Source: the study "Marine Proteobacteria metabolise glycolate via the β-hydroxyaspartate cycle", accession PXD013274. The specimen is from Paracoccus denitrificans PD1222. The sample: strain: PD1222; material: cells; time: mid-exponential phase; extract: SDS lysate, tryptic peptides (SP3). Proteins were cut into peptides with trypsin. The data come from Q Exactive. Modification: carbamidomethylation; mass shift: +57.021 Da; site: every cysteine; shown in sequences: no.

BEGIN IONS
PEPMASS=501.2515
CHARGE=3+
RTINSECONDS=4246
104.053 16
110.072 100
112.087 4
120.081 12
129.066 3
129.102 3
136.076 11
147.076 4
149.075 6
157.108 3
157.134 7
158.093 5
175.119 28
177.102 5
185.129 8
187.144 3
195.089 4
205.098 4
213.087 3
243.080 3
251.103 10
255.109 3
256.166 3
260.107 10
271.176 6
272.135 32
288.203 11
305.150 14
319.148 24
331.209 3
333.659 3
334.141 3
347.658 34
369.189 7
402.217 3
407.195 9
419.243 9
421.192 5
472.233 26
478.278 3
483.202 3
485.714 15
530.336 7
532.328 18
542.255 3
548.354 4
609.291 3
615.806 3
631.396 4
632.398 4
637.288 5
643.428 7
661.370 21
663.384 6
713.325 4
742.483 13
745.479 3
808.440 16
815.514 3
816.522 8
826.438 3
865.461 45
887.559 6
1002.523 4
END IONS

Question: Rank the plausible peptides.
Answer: RDPMHGFEIMLR (99%)

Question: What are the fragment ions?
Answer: 175.119 (y1+), 288.203 (y2+), 419.243 (y3+), 532.328 (y4+), 661.370 (y5+), 808.440 (y6+), 865.461 (y7+), 1002.523 (y8+), 615.806 (y10++), 272.135 (b2+), 369.189 (b3+), 637.288 (b5+), 319.148 (b5++), 347.658 (b6++), 421.192 (b7++), 485.714 (b8++), 542.255 (b9++), 157.108 (y1-H2O+), 158.093 (y1-NH3+), 271.176 (y2-NH3+), 402.217 (y3-NH3+), 255.109 (b2-NH3+), 483.202 (b4-NH3+), 609.291 (a5+), 177.102 (int. GF-CO), 195.089 (int. HG), 205.098 (int. GF), 213.087 (int. DP), 334.141 (int. GFE), 104.053 (M immonium), 110.072 (H immonium), 112.087 (R-NH3 immonium), 120.081 (F immonium)